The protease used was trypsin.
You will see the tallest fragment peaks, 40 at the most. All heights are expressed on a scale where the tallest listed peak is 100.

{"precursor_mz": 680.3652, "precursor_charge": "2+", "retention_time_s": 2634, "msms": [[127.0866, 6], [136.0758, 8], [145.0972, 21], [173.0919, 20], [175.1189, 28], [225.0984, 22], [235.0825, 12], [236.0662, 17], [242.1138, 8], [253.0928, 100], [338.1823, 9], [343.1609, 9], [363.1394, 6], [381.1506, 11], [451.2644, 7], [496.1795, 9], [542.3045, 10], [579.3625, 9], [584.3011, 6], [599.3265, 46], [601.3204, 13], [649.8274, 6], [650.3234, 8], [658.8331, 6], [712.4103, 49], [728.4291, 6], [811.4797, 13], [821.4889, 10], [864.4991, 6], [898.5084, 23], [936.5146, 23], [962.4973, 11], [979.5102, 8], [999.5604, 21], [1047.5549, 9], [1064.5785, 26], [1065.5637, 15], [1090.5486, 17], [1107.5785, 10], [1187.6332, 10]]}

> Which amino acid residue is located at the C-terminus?
R = arginine.

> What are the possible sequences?
TASTTSVLGGGGPVR
How sure: very strong, 99%

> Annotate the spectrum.
a2 145.0972
b2 173.0919
y1 175.1189
b3-18 242.1138
b4-18 343.1609
y6 542.3045
y7 599.3265
y8 712.4103
y9 811.4797
y10 898.5084
y11 999.5604
y13 1187.6332

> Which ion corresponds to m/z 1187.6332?
What appears at m/z 1187.6332 is y13, namely the last 13 residues (STTSVLGGGGPVR), charge 1+.

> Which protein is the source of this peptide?
Beta actin (PTSG_05106, F2UAJ3, Salpingoeca rosetta), residues 1465 to 1479.